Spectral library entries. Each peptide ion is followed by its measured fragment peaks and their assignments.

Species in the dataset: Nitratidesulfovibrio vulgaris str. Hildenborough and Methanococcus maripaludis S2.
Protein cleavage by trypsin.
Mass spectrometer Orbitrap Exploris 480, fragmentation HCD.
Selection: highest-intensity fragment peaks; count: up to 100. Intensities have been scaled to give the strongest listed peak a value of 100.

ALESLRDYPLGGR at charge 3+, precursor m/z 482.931
102.0559	2	imm(E)
104.0533	10	?
110.0717	3	?
112.0876	2	imm(R-NH3)
120.0812	9	?
127.0869	5	?
129.1028	8	?
136.0763	4	imm(Y)
143.1186	4	?
147.1136	2	?
155.0822	14	?
157.1342	42	a2
158.0941	2	y1-NH3
171.1137	9	?
173.1297	2	?
175.1197	11	y1
181.0981	2	?
183.1499	3	?
185.1294	13	b2
199.1086	11	?
206.1004	5	?
211.1454	2	?
215.1405	2	?
228.1358	2	internal-LGG
238.1209	2	?
244.1665	2	?
250.1543	5	y5++
251.1226	18	?
252.1349	2	?
256.1312	5	?
272.1365	2	y3-NH3
279.1189	3	?
289.1636	7	y3
306.1804	7	?
306.6818	8	?
309.1594	2	?
325.1895	2	internal-PLGG
335.1730	9	?
347.6993	5	?
353.1819	6	?
356.7049	2	?
384.1907	2	?
387.2725	4	?
396.2274	2	?
396.7287	2	?
401.2166	10	?
402.2516	6	y4
405.2321	8	?
405.7327	12	?
424.7378	3	?
425.2359	4	?
434.2451	2	?
460.7487	4	?
467.2535	2	y8++
472.2535	2	internal-SLRD
473.2588	3	?
473.7658	10	?
474.7342	5	?
486.2702	2	internal-ESLR
499.3016	13	y5
502.3029	5	?
514.3000	2	?
523.7914	5	y9++
547.2806	2	?
558.3090	2	y10-H2O++
567.3102	32	y10++
573.3379	7	?
583.2936	2	?
601.2964	5	?
611.3544	57	?
619.7996	4	?
622.8259	14	y11-H2O++
631.3687	3	?
631.8308	100	y11++
662.3661	8	y6
666.7993	3	?
667.3000	4	?
670.3571	4	?
687.3821	35	?
688.3741	13	y12++
698.3477	2	?
712.4048	7	?
713.4050	8	?
714.3942	2	?
722.3804	3	?
736.3663	2	?
764.3629	2	?
777.3947	4	y7
778.3598	3	?
785.4256	3	b7
809.4550	8	?
810.4583	12	?
817.4393	3	?
834.4524	14	?
849.4644	2	?
866.4792	21	?
867.4800	33	?
916.4753	2	y8-NH3
920.4918	2	a8
948.4823	4	b8
Chance of being right: 0.99

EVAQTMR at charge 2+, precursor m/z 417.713
101.0712	5	imm(Q)
102.0555	13	a1
104.0535	6	imm(M)
110.0720	5	?
112.0871	4	imm(R-NH3)
115.0869	3	?
116.0709	3	?
120.0809	4	?
129.1027	30	?
129.1145	2	imm(R)
130.0869	7	?
136.0767	5	?
140.0711	7	?
143.1183	2	internal-VA-CO
147.1133	21	?
155.0822	4	?
158.0934	10	y1-NH3
167.0816	2	?
171.1132	2	internal-VA
173.0922	4	?
175.1197	86	y1
183.0805	5	?
183.1135	35	?
185.0925	8	?
195.0760	5	?
199.1446	2	?
199.1819	5	?
200.1037	7	internal-AQ
201.1242	48	a2
203.1029	3	?
211.1095	8	b2-H2O
213.0883	6	?
215.1395	10	?
218.1520	6	?
226.1559	3	?
229.1180	8	b2
231.0981	3	?
233.0963	3	internal-TM
240.1352	3	?
243.1313	6	?
244.1660	12	?
246.1255	6	?
258.1465	7	?
259.1313	6	y4-H2O++
260.1966	3	?
268.1367	2	y4++
269.1252	5	?
276.1574	6	?
282.1459	5	b3-H2O
286.1467	3	?
286.6307	5	?
287.1320	6	?
289.1329	3	y2-NH3
289.2061	3	?
294.6514	4	y5-H2O++
295.1426	6	y5-NH3++
299.1724	4	internal-VAQ
303.1772	4	?
303.6570	2	y5++
304.1637	4	?
306.1603	8	y2
317.1443	3	?
328.1142	2	?
377.2047	23	?
382.2173	10	?
383.2117	3	?
389.1967	3	y3-H2O
390.1814	3	y3-NH3
390.2315	3	?
400.2329	9	?
407.2088	47	y3
408.7202	16	?
425.2125	2	?
472.2765	3	?
490.2883	9	?
500.2299	2	?
505.2784	10	?
517.2555	5	y4-H2O
517.3385	2	?
518.2415	21	y4-NH3
520.2388	12	?
535.2672	30	y4
559.3318	6	?
560.3322	7	?
560.7957	5	?
569.7991	6	?
571.2670	4	?
587.3020	3	?
588.2953	3	y5-H2O
589.2801	10	y5-NH3
605.3180	19	?
606.3052	100	y5
608.3330	5	?
633.3163	5	?
653.2977	3	?
705.3810	5	y6
706.3678	5	?
738.3888	4	?
766.3893	7	?
867.4336	3	?
Chance of being right: 0.99

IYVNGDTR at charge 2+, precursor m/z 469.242
110.0713	1	?
120.0811	1	?
127.0869	2	?
129.1025	3	?
136.0759	46	imm(Y)
136.0895	1	?
143.1183	2	?
147.1133	1	?
155.0819	2	?
158.0930	1	y1-NH3
171.1133	3	?
175.1192	5	y1
200.1409	1	?
217.1366	1	?
235.1446	7	internal-YV-CO
249.1602	60	a2
259.1404	2	?
263.1389	2	internal-YV
276.1672	45	y2
277.1544	29	b2
361.1836	1	?
391.1939	1	y3
392.2283	10	?
420.7394	2	?
430.2781	1	?
431.1902	2	y4-NH3
448.2164	9	y4
460.7512	2	?
476.2116	1	?
545.2344	6	y5-NH3
558.3333	3	?
562.2588	48	y5
573.2272	3	?
629.3745	2	?
639.2735	2	?
644.3032	4	b6-H2O
661.3273	100	y6
667.2684	3	?
672.2966	2	?
686.3972	5	?
766.3406	2	?
768.3217	1	?
783.4492	3	?
784.4413	1	?
801.4478	1	?
807.3655	2	y7-NH3
824.3918	40	y7
824.5954	1	?
840.4689	6	?
Chance of being right: 0.99